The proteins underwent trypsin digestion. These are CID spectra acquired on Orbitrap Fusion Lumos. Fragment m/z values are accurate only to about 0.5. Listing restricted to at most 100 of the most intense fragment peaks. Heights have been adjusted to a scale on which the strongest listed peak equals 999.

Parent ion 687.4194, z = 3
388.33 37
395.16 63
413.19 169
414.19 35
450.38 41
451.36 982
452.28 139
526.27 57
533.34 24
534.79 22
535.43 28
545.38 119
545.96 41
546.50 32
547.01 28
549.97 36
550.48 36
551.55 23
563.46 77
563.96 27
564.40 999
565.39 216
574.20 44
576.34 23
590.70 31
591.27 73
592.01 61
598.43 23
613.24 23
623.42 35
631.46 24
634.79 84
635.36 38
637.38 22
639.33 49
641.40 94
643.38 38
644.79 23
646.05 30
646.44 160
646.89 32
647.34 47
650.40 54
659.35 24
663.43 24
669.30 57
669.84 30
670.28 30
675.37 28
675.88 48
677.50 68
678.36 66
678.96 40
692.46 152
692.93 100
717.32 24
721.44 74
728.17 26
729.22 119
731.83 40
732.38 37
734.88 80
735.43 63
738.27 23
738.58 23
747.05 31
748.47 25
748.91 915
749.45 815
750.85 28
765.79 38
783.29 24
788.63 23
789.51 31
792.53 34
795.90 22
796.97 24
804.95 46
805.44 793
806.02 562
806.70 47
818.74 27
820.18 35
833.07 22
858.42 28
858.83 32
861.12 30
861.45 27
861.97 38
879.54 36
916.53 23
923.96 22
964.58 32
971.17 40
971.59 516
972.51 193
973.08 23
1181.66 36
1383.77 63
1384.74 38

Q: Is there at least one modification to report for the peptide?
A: Yes. What should be reported: a TMTpro tag on the N-terminus and a TMTpro tag on K13.

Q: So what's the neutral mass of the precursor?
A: (m/z − 1.00728) × 3 = 2059.236 Da.

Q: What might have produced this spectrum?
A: (+304.21)-LDLPDLPLSDILK(+304.21)
Confidence: confident, 99%
Runners-up: nothing close

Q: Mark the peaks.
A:
y(1) 451.36
y(1) M+1 452.28
b(2) 533.34
y(7)(2+) 545.38
y(2) 564.40
y(2) M+1 565.39
b(9)(2+) 634.79
b(3) 646.44
y(3) 677.50
b(10)(2+) 692.46
b(11)(2+) 748.91
y(4) 792.53
b(12)(2+) 805.44
b(5) 858.42
y(5) 879.54
b(6) 971.59
b(6) M+1 972.51
b(8) 1181.66
b(10) 1383.77
b(10) M+1 1384.74

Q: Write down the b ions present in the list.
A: b2, b3, b5, b6, b8, b9, b10, b11 and b12.

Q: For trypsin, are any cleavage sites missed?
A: Zero missed sites.